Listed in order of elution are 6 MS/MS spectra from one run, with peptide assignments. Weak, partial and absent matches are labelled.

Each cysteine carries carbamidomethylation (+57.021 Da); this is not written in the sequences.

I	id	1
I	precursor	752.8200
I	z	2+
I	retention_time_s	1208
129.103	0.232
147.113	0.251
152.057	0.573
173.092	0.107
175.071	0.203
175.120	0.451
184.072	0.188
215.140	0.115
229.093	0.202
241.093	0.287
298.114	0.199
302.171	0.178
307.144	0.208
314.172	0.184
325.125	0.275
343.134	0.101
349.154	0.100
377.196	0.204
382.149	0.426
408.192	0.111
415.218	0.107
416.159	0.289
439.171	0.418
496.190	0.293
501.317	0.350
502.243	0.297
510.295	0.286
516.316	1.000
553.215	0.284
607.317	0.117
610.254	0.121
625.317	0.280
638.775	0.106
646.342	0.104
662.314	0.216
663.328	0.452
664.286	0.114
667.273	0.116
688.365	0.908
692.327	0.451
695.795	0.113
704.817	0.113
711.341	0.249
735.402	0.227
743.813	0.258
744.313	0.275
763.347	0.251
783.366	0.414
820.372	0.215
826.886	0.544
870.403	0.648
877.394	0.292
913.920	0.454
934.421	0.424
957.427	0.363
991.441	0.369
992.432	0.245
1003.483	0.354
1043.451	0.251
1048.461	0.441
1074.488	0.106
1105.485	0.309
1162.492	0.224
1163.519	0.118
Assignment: GGGGGGGGGGGGGGGGGGTAMR (confidence 0.99)
What each peak is:
y1: 175.12
b4: 229.09
b6-18: 325.13
b6: 343.13
y3: 377.20
b7-18: 382.15
b8-18: 439.17
b9-18: 496.19
b10-18: 553.22
y17(2+): 610.25
y18(2+): 638.78
y20(2+): 695.80
prec-18(2+): 743.81
prec-17(2+): 744.31
y9: 763.35
y10: 820.37
y11: 877.39
y12: 934.42
y13: 991.44
y14: 1048.46
y15: 1105.49
y16: 1162.49

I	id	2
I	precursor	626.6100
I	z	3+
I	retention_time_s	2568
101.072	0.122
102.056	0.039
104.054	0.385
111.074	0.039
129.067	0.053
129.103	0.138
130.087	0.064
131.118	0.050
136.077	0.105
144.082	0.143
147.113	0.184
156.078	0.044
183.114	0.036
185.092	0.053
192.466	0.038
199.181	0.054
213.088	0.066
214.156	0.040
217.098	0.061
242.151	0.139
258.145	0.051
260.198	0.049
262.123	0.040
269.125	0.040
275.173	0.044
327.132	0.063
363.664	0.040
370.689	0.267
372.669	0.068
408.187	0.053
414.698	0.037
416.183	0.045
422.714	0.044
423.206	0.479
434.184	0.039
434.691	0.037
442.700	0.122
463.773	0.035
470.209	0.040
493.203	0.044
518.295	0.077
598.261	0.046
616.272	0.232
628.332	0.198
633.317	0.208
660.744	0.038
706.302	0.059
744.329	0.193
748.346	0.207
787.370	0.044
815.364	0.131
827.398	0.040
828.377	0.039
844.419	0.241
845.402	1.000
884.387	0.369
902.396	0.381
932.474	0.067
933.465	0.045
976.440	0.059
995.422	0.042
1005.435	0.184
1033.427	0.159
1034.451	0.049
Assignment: ERNTDQASMPDN[Deamidated]TAAQK (confidence 0.90)
What each peak is:
immonium Q: 101.07
a1: 102.06
immonium M: 104.05
y1-18: 129.10
y1-17: 130.09
y1: 147.11
int. PD-28: 185.09
int. PD: 213.09
y2-17: 258.15
b2-17: 269.13
y2: 275.17
b6-18(2+): 363.66
b6(2+): 372.67
b7(2+): 408.19
y8-17(2+): 414.70
y8(2+): 423.21
b8-18(2+): 442.70
y5: 518.30
b5-18: 598.26
b5: 616.27
y6: 633.32
b6: 744.33
y7: 748.35
a7: 787.37
b7: 815.36
y8-18: 827.40
y8-17: 828.38
y8: 845.40
b8-18: 884.39
b8: 902.40
y9: 976.44
b9: 1033.43

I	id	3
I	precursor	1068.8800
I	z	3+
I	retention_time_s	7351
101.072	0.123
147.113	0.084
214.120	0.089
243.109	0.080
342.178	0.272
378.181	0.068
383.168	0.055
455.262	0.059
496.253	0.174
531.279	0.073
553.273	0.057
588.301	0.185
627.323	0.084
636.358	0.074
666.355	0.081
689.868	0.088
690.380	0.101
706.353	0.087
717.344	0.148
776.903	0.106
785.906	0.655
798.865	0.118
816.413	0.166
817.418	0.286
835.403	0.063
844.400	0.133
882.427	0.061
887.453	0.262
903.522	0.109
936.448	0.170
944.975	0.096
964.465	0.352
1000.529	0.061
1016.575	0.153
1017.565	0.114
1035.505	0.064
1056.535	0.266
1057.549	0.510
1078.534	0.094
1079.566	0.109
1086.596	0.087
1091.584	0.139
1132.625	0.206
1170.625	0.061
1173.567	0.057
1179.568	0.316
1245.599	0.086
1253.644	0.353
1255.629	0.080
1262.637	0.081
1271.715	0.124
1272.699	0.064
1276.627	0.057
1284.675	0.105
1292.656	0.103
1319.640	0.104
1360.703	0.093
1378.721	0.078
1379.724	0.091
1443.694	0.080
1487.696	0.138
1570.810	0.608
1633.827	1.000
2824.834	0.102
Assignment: [Carbamyl]-AVEKKACNCLLLKVNQIGSVTESIQACK (confidence 0.90)
What each peak is:
immonium Q: 101.07
y1: 147.11
b2: 214.12
int. VNQ: 342.18
y3: 378.18
int. VNQI: 455.26
y6: 706.35
y15(2+): 817.42
y7: 835.40
y8: 936.45
y11: 1179.57
b23-18(2+): 1284.68
y12: 1292.66
y15: 1633.83

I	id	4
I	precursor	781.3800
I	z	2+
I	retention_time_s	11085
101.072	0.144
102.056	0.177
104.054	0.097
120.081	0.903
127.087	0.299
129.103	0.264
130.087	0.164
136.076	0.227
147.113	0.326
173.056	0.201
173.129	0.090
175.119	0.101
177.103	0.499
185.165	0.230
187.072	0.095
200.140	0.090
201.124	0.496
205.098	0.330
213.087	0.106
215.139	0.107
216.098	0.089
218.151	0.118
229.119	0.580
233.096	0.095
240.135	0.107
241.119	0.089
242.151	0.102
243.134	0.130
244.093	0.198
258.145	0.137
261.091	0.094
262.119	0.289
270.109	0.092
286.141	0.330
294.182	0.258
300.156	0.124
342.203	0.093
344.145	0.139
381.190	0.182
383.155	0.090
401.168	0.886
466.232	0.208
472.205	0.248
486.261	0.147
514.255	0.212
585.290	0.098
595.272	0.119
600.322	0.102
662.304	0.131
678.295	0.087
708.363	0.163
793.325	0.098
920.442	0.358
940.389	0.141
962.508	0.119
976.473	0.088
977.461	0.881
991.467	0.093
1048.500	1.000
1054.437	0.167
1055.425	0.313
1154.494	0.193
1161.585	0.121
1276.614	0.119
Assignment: GDLDIAGPN[Deamidated]LEGDFK (confidence 0.90)
What each peak is:
immonium E: 102.06
immonium F: 120.08
y1-18: 129.10
y1-17: 130.09
y1: 147.11
b2: 173.06
int. EG: 187.07
int. DL-28: 201.12
int. PN[Deamidated]: 213.09
int. LE-28: 215.14
int. DL: 229.12
int. IAG: 242.15
int. LE: 243.13
a3: 258.15
int. GPN[Deamidated]: 270.11
b3: 286.14
y2: 294.18
int. DIA: 300.16
int. LDI: 342.20
int. DLD: 344.15
b4-18: 383.16
b4: 401.17
y4: 466.23
a5: 486.26
b5: 514.26
b6: 585.29
y5: 595.27
y6: 708.36
y8: 920.44
y9: 977.46
y10: 1048.50
y11: 1161.59
y12: 1276.61

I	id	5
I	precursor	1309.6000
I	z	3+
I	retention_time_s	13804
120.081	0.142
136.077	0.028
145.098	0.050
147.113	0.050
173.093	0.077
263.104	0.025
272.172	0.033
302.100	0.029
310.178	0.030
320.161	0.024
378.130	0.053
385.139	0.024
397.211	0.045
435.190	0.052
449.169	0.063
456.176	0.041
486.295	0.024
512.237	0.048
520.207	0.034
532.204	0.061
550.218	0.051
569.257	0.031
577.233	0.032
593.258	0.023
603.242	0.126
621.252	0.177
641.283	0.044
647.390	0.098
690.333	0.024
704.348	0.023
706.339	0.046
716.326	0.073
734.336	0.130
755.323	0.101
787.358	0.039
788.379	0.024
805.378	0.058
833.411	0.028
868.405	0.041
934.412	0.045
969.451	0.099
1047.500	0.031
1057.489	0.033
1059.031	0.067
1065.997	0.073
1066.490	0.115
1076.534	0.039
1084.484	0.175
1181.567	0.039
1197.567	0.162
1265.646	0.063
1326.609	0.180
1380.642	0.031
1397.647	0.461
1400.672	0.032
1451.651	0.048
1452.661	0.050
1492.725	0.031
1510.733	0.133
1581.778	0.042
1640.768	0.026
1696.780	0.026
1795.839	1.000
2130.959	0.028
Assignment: [Carbamyl]-YEIQNAPEQACHLAKTAFDDAIAELDTLNEDSYK (confidence 0.80); YEIQNAPEQACHLAK[Carbamyl]TAFDDAIAELDTLNEDSYK (confidence 0.10)
Localization is not certain.
What each peak is for the first candidate:
immonium F: 120.08
immonium Y: 136.08
y1: 147.11
int. DDA: 302.10
y2: 310.18
int. TAF: 320.16
int. FDD: 378.13
y3: 397.21
int. TAFD: 435.19
int. AFDD: 449.17
y4: 512.24
y5: 641.28
y12-18(2+): 690.33
y6: 755.32
y7: 868.41
y8: 969.45
y19-17(2+): 1057.49
y19(2+): 1066.00
y19(2+) isotope: 1066.49
y9: 1084.48
y10: 1197.57
y11: 1326.61
y12-17: 1380.64
y12: 1397.65
y13-18: 1492.73
y13: 1510.73
y14: 1581.78
y15: 1696.78
y19: 2130.96

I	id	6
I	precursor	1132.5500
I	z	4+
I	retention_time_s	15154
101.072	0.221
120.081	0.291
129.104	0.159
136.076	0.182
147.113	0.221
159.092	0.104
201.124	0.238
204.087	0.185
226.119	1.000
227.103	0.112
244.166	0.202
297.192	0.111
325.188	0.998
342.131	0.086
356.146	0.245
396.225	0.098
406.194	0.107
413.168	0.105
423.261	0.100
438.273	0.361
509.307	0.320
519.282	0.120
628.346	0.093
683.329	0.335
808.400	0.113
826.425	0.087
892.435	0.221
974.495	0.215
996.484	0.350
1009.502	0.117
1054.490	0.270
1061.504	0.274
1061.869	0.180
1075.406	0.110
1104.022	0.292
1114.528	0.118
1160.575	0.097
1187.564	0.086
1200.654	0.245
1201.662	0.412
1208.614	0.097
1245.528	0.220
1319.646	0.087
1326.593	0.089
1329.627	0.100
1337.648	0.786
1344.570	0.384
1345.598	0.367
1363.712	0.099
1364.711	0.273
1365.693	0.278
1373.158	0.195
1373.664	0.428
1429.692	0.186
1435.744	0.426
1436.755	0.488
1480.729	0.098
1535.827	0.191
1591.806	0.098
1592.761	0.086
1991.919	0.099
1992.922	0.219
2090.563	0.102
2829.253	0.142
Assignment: EAMQQADDWLGVPQVIAPEEIVDPNVDEHSVMTYLSQFPK isolated at M+1 (confidence 0.85)
What each peak is:
immonium Q: 101.07
immonium F: 120.08
y1-18: 129.10
immonium Y: 136.08
y1: 147.11
immonium W: 159.09
y2: 244.17
int. VPQ: 325.19
int. PEE: 356.15
int. PQVI: 438.27
int. PQVIA: 509.31
y4: 519.28
int. PEEIVD: 683.33
y17(2+): 996.48
b9: 1075.41
b11: 1245.53
b12-18: 1326.59
y23(2+): 1337.65
b12: 1344.57
y24(2+): 1373.16
y24(2+) isotope: 1373.66
y25(2+): 1429.69
y28(2+): 1591.81
y17: 1991.92
y17 isotope: 1992.92

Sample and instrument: Sample origin: Homo sapiens. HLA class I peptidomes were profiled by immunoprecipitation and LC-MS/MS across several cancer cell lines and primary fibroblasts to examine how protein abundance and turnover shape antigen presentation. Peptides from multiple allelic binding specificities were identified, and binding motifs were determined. Recorded for this sample: material: cells; extract: HLA class I bound peptides (immunoprecipitation); fraction: SCX fraction 1. Dissociation method: HCD.